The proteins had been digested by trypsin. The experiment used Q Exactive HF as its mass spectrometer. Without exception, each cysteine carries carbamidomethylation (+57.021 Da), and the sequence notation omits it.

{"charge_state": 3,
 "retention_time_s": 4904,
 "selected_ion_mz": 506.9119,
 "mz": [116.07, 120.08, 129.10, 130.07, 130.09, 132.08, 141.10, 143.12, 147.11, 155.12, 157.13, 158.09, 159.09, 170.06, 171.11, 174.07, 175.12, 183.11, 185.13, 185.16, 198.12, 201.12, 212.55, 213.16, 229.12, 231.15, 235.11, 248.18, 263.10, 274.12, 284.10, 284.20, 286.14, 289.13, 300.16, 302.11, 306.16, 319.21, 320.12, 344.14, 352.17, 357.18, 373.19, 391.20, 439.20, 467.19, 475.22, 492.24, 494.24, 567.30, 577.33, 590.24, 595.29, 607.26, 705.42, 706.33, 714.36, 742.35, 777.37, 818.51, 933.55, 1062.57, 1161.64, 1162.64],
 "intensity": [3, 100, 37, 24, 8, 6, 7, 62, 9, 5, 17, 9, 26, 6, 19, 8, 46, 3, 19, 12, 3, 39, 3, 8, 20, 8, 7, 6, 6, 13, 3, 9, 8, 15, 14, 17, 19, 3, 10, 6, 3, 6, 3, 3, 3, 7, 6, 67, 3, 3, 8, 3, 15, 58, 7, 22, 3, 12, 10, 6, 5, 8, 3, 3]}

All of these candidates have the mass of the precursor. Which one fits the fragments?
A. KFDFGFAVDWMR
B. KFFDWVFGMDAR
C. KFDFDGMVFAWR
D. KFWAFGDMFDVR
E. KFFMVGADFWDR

A; KFDFGFAVDWMR. Totals of matched b and y ions: 9 for A, 1 for B, 2 for C, 1 for D and 2 for E.

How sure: almost certain, 99%
Peak labels: 175.12 (y1) | 306.16 (y2) | 492.24 (y3) | 607.26 (y4) | 706.33 (y5) | 777.37 (y6) | 391.20 (b3) | 595.29 (b5) | 742.35 (b6) | 158.09 (y1-17) | 289.13 (y2-17) | 475.22 (y3-17) | 590.24 (y4-17) | 373.19 (b3-18) | 248.18 (a2) | 567.30 (a5) | 714.36 (a6) | 143.12 (AV-28 internal) | 171.11 (AV internal) | 235.11 (FD-28 internal) | 263.10 (FD internal) | 274.12 (DW-28 internal) | 286.14 (AVD internal) | 302.11 (DW internal) | 320.12 (DFG internal) | 352.17 (FGF internal) | 467.19 (FDFG internal) | 120.08 (F immonium) | 159.09 (W immonium)